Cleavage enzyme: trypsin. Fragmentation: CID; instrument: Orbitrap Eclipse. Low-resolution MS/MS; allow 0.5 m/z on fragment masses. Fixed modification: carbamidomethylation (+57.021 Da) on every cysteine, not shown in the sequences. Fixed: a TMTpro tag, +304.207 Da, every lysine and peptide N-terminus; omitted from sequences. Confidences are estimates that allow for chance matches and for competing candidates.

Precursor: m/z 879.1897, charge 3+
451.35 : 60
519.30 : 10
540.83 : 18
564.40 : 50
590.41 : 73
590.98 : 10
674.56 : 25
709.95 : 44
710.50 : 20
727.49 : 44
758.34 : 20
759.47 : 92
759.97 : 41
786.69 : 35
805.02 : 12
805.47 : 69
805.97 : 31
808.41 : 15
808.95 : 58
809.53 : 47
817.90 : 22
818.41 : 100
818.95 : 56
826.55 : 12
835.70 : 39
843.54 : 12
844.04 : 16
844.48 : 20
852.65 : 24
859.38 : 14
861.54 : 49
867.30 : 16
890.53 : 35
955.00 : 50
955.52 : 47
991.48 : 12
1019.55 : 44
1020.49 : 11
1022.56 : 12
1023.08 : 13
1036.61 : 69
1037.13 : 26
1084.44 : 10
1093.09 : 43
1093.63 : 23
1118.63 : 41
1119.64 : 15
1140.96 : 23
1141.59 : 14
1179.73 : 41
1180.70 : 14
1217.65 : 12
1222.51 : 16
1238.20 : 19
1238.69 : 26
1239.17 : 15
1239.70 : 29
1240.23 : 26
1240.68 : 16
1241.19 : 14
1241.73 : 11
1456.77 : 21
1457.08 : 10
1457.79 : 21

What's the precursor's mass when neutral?
The m/z less the proton mass (1.00728), all multiplied by 3, is 2634.547 Da.

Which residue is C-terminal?
Lysine [K].

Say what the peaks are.
451.35: y1+ | 564.40: y2+ | 727.49: y3+ | 890.53: y4+ | 1019.55: y5+ | 1118.63: y6+ | 1217.65: y7+ | 1456.77: y10+ | 519.30: b2+ | 540.83: b4++ | 1179.73: b5+ | 590.41: b5++ | 674.56: b7++ | 709.95: b8++ | 759.47: b9++ | 808.95: b10++ | 955.00: b12++ | 1036.61: b13++ | 1093.09: b14++ | 1020.49: y5+ isotope | 1119.64: y6+ isotope | 1180.70: b5+ isotope

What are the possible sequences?
VDKEVPAAVVEYYLK - 0.99

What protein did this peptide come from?
Phenylalanine--tRNA ligase beta subunit (pheT, A0A291Q3X9), residues 755 to 769.

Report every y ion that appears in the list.
y1, y2, y3, y4, y5, y6, y7 and y10.

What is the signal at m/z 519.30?
Assignment for m/z 519.30: b2+, i.e. the first 2 residues (VD), charge 1+.

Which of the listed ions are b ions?
b2, b4, b5, b7, b8, b9, b10, b12, b13 and b14.